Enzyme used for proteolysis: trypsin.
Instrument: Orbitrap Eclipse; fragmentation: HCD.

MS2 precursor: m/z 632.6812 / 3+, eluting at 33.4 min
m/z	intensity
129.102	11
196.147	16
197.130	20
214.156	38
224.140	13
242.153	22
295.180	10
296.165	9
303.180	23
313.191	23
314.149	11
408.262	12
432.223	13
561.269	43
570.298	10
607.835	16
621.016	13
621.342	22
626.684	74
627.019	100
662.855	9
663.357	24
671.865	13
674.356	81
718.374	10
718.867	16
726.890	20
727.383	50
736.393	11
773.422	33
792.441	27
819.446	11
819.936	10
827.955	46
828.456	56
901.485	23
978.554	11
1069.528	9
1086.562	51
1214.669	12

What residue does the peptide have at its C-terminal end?
R (arginine).

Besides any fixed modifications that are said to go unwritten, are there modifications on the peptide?
Modifications to report: none.

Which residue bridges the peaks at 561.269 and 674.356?
A residue mass of 113.084, that of leucine or isoleucine (L/I), matches the observed gap of 113.087.

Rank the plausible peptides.
QLALQQKGQQVIEEQR
Estimated probability: 99%
Alternative assignments: -

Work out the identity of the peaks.
214.156 = a(2)+, 224.140 = b(2)-H2O+, 242.153 = b(2)+, 295.180 = b(3)-H2O+, 296.165 = b(3)-NH3+, 303.180 = y(2)+, 313.191 = b(3)+, 314.149 = int. GQQ, 408.262 = b(4)-H2O+, 432.223 = y(3)+, 561.269 = y(4)+, 607.835 = y(10)++, 626.684 = p-H2O+++, 627.019 = p-NH3+++, 662.855 = y(11)-H2O++, 663.357 = y(11)-NH3++, 671.865 = y(11)++, 674.356 = y(5)+, 726.890 = y(12)-H2O++, 727.383 = y(12)-NH3++, 773.422 = y(6)+, 792.441 = y(13)++, 819.446 = y(14)-NH3++, 827.955 = y(14)++, 828.456 = y(14)++ 13C, 901.485 = y(7)+, 978.554 = b(9)-NH3+, 1069.528 = y(9)-NH3+, 1086.562 = y(9)+, 1214.669 = y(10)+